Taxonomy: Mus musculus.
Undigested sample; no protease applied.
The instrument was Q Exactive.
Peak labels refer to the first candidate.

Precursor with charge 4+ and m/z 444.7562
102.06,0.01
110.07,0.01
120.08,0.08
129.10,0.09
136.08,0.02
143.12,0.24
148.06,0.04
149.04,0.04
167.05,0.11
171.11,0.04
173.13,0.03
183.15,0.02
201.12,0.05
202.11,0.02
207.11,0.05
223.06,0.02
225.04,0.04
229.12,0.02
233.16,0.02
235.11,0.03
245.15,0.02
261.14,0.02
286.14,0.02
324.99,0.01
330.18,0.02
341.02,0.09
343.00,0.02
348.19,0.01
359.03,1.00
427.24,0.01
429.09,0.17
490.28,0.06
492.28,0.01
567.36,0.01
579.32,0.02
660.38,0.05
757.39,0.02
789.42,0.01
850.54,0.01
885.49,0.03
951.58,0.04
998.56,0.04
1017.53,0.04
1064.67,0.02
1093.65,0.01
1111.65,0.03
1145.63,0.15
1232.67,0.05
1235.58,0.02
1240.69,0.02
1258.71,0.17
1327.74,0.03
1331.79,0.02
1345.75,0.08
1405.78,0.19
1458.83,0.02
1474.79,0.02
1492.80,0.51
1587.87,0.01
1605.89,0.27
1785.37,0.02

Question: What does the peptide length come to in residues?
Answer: Number of residues: 15.

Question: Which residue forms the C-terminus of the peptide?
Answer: The residue is glutamate (E).

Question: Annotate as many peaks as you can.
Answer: 148.06 [y1 +E], 261.14 [y2 +L], 490.28 [y4 +TK], 1017.53 [y8], 1145.63 [y9 +K], 1258.71 [y10 +I], 1405.78 [y11 +F], 1492.80 [y12 +S], 1605.89 [y13 +I], 171.11 [b2 +GL], 1240.69 [y10-H2O], 1474.79 [y12-H2O], 1587.87 [y13-H2O], 998.56 [b9-NH3], 143.12 [a2], 173.13 [int IS-CO], 201.12 [int IS], 207.11 [int SF-CO], 235.11 [int SF], 330.18 [int ISF-H2O], 348.19 [int ISF], 102.06 [imm(E)], 120.08 [imm(F)]

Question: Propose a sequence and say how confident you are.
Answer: GLISFIKQQRDTKLE, near certain

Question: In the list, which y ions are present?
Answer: y1, y2, y4, y8, y9, y10, y11, y12 and y13.

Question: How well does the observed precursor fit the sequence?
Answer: A theoretical m/z of 444.7558 puts the error at +0.9 ppm.

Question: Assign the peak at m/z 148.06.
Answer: m/z 148.06 is assigned as y1, that is, the last residue (E), charge 1+.